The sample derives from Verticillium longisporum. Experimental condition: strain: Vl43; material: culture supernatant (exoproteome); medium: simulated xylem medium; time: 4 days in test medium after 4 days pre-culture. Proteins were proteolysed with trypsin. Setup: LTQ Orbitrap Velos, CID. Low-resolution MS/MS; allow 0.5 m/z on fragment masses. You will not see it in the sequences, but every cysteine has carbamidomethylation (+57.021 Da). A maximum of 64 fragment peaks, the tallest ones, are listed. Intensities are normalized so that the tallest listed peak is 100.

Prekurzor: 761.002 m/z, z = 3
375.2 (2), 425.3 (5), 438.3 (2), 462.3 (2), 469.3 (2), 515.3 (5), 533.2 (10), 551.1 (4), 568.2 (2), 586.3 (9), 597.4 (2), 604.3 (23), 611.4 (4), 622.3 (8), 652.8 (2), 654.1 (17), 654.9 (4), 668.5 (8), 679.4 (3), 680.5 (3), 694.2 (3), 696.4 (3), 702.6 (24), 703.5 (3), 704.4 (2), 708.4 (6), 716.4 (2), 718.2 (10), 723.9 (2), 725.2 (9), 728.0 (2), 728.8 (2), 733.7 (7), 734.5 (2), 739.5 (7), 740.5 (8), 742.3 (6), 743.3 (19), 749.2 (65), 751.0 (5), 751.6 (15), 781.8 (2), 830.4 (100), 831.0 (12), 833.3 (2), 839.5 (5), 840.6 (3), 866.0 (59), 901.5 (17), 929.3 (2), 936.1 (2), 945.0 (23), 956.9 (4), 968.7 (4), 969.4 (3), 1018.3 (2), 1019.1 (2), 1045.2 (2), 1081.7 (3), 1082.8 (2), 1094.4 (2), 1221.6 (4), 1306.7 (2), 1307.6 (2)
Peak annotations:
ion	m/z
y10	1221.6
y10++	611.4
y11++ +N	668.5
y12++ +I	725.2
y13++ +N	781.8
y14++ +P	830.4
y15++ +A	866.0
y16++ +A	901.5
y17++ +S	945.0
b6	551.1
b7 +A	622.3
b9 +PN	833.3
b14++	718.2
b4-H2O	375.2
b6-H2O	533.2
b7-H2O	604.3
Proposed sequence: GTSM[Oxidation]SAAPNINPNYYAHDADR (0.90)
Molecular formula: C95H141N29O35S
Intensity explained: 50%
Backbone bonds with an ion: 9 of 20
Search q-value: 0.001
Order not fixed by the main ion series: G1-M4, P12-Y14, Y15-R21